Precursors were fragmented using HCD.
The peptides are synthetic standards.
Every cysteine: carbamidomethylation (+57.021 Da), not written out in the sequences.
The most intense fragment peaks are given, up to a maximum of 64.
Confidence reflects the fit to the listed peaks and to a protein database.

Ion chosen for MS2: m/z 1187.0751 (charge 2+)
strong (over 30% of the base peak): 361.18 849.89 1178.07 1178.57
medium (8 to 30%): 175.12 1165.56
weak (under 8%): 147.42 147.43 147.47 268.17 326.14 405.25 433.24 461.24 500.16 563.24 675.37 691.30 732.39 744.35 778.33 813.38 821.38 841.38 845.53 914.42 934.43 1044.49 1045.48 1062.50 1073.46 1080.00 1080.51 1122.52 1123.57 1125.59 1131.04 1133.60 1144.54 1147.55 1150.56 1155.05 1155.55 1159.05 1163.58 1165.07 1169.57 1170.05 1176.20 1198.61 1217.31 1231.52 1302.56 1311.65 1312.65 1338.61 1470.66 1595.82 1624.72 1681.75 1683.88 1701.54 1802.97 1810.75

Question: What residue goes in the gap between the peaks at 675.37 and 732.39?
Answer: The residue matching the gap of 57.02 is glycine (G), residue mass 57.02.

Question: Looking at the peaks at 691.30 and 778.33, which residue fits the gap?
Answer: Gap 87.03: serine (S), residue mass 87.03.

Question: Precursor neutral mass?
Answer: It comes to 2372.136 Da, via (m/z − 1.00728) × 2.

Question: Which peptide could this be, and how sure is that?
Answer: LTAFLEGPGPAAGEQRSGASDGER, probability 0.99

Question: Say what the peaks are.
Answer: 175.12 [y_1], 361.18 [y_3], 563.24 [y_5], 691.30 [y_7], 778.33 [y_8], 934.43 [y_9], 1062.50 [y_10], 744.35 [y_15 2+], 821.38 [y_17 2+], 849.89 [y_18 2+], 914.42 [y_19 2+], 1044.49 [y_21 2+], 1080.00 [y_22 2+], 433.24 [b_4], 675.37 [b_6], 732.39 [b_7], 1125.59 [b_12], 1311.65 [b_14], 1595.82 [b_16], 1231.52 [y_12-NH3], 1302.56 [y_13-NH3], 1470.66 [y_15-NH3], 1624.72 [y_17-NH3], 1681.75 [y_18-NH3], 841.38 [y_18-NH3 2+], 268.17 [b_3-H2O], 405.25 [a_4], 1178.07 [precursor-H2O 2+], 1178.57 [precursor-NH3 2+], 461.24 [AFLE internal], 1312.65 [b_14 isotope]

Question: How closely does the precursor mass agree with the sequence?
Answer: The computed m/z is 1187.0751; the error is therefore 0.0 ppm.

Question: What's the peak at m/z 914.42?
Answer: Assignment for m/z 914.42: y_19 2+, i.e. the last 19 residues (EGPGPAAGEQRSGASDGER), charge 2+.

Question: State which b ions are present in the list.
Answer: b4, b6, b7, b12, b14 and b16.

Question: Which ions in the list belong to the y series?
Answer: y1, y3, y5, y7, y8, y9, y10, y15, y17, y18, y19, y21 and y22.